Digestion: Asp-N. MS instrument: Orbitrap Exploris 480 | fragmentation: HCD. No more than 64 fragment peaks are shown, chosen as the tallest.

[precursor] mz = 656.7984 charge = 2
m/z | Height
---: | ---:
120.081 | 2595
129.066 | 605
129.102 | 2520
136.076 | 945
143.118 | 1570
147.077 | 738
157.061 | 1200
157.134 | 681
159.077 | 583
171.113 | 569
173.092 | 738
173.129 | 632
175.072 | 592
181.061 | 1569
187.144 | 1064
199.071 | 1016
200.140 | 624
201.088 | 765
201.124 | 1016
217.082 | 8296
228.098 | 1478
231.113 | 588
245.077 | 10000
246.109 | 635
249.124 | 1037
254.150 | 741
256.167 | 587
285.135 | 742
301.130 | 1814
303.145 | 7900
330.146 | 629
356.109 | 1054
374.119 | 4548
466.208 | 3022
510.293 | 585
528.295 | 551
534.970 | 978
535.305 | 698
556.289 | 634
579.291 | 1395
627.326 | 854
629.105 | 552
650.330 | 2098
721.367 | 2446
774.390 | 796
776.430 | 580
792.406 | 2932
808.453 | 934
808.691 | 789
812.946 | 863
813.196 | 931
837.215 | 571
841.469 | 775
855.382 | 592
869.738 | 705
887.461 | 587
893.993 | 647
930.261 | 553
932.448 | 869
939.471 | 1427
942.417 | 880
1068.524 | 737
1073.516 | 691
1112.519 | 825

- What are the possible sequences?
  DEEFAAALYHF, probability 99%

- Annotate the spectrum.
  {"b(2)": 245.077, "a(2)": 217.082, "y(2)": 303.145, "b(3)": 374.119, "y(3)": 466.208, "y(7)": 792.406, "F immonium": 120.081, "y(6)": 721.367, "y(5)": 650.330, "internal YH": 301.130, "y(8)": 939.471, "y(4)": 579.291, "b(3)-H2O": 356.109, "Y immonium": 136.076, "y(2)-H2O": 285.135, "y(9)": 1068.524, "internal AAL": 256.167}

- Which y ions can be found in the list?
  y2, y3, y4, y5, y6, y7, y8 and y9.

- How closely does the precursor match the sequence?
  +3.9 ppm, based on a calculated m/z of 656.7959.